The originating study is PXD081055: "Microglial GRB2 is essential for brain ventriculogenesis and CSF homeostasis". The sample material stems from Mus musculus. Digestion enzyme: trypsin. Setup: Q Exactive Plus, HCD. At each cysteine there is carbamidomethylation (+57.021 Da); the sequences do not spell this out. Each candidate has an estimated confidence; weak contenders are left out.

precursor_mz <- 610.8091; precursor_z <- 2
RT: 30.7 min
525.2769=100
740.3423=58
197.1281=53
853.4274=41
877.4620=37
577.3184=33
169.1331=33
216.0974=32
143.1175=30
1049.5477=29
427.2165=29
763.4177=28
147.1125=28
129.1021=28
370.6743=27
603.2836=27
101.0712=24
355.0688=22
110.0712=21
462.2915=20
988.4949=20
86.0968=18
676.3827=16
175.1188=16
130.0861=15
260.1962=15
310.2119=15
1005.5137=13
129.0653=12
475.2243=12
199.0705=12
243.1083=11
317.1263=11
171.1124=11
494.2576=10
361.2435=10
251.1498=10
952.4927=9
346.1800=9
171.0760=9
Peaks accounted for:
- y1, 147.1125
- y2, 260.1962
- y3, 361.2435
- y4, 462.2915
- y5, 577.3184
- y6, 676.3827
- y7, 763.4177
- y8, 877.4620
- y9, 1005.5137
- b2, 216.0974
- y1-H2O, 129.1021
- y1-NH3, 130.0861
- y9-NH3, 988.4949
- y9-H2O^2, 494.2576
- b2-NH3, 199.0705
- imm(L/I), 86.0968
- imm(Q), 101.0712
Candidate peptides:
* TNQNSVDTTLK	high
Neutral mass: 1219.604 Da | Residues the ladder does not order: T1-N2
Likely also present: AVPVIHQEGNR (2+), giving b2 171.1124, y1 175.1188, y3 346.1800, y4 475.2243, y5 603.2836, y6 740.3423, y7 853.4274, y8 952.4927, y9 1049.5477